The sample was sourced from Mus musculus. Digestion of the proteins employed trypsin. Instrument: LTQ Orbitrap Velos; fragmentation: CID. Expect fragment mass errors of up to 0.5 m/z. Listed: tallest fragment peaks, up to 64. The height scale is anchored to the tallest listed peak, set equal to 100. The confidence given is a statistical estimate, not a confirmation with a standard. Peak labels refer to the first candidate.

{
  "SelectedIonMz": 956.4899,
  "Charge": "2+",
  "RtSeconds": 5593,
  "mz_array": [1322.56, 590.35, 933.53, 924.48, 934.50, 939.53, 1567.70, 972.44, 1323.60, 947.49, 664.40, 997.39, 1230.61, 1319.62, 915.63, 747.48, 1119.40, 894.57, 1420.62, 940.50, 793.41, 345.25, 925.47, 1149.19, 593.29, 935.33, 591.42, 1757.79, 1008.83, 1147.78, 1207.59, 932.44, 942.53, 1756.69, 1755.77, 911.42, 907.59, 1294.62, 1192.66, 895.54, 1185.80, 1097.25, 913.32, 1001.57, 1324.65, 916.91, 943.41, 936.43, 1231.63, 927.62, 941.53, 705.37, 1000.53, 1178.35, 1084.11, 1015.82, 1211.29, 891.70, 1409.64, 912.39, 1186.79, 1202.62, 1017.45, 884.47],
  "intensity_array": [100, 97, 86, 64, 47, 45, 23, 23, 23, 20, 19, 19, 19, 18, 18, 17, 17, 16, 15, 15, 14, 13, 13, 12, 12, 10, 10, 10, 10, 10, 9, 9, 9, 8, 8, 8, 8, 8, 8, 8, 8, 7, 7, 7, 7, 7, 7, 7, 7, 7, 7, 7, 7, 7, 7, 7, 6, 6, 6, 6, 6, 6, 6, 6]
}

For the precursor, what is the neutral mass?
(m/z − 1.00728) × 2 = 1910.965 Da.

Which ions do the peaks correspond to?
1322.56 is b10 | 590.35 is y5 | 1567.70 is y14 | 972.44 is y9 | 1323.60 is b10 iso1 | 947.49 is p-H2O++ | 664.40 is b4 | 997.39 is b7 | 1230.61 is y11-H2O | 1319.62 is y12 | 915.63 is y8 | 1119.40 is y10 | 1420.62 is y13 | 793.41 is b5 | 345.25 is b1 | 593.29 is b3 | 591.42 is y5 iso1 | 1207.59 is b9 | 1294.62 is a10 | 705.37 is y6 | 1409.64 is b11

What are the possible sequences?
(+229.16)-DFTAT(+27.99)FGPLDSLNTR (highly likely, 90%)

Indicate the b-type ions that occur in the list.
b1, b3, b4, b5, b7, b9, b10 and b11.

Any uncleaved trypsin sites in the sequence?
No missed sites.